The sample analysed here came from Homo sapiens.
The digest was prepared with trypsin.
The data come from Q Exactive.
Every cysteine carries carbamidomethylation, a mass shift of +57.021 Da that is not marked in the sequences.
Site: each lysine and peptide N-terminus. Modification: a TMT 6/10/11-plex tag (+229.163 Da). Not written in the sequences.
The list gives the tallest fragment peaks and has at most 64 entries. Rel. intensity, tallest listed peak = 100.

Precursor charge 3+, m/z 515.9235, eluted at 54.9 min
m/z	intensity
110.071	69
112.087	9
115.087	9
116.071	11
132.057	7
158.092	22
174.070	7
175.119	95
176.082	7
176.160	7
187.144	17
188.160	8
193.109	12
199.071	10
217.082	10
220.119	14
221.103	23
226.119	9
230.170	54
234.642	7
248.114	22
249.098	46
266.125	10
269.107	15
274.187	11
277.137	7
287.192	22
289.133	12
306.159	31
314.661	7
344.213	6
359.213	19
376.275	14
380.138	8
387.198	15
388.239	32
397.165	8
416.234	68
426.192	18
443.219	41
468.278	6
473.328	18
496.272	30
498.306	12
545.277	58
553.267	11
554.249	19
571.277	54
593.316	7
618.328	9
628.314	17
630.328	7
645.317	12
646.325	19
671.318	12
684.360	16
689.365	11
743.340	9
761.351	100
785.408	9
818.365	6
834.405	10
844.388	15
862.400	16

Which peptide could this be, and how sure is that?
GEETDTIQHMR (very high)

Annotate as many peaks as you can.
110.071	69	imm(H)
112.087	9	imm(R-17)
115.087	9	unknown
116.071	11	unknown
132.057	7	unknown
158.092	22	y1-17
174.070	7	unknown
175.119	95	y1
176.082	7	unknown
176.160	7	unknown
187.144	17	unknown
188.160	8	unknown
193.109	12	unknown
199.071	10	internal TD-18
217.082	10	internal TD
220.119	14	unknown
221.103	23	unknown
226.119	9	unknown
230.170	54	tag ion
234.642	7	unknown
248.114	22	unknown
249.098	46	unknown
266.125	10	internal QH
269.107	15	internal HM
274.187	11	unknown
277.137	7	unknown
287.192	22	b1
289.133	12	y2-17
306.159	31	y2
314.661	7	unknown
344.213	6	unknown
359.213	19	unknown
376.275	14	unknown
380.138	8	unknown
387.198	15	unknown
388.239	32	a2
397.165	8	internal QHM
416.234	68	b2
426.192	18	y3-17
443.219	41	y3
468.278	6	unknown
473.328	18	unknown
496.272	30	unknown
498.306	12	unknown
545.277	58	b3
553.267	11	y4-18
554.249	19	y4-17
571.277	54	y4
593.316	7	unknown
618.328	9	a4
628.314	17	b4-18
630.328	7	unknown
645.317	12	unknown
646.325	19	b4
671.318	12	unknown
684.360	16	y5
689.365	11	unknown
743.340	9	b5-18
761.351	100	b5
785.408	9	y6
818.365	6	unknown
834.405	10	a6
844.388	15	b6-18
862.400	16	b6

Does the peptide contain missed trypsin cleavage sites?
No missed sites.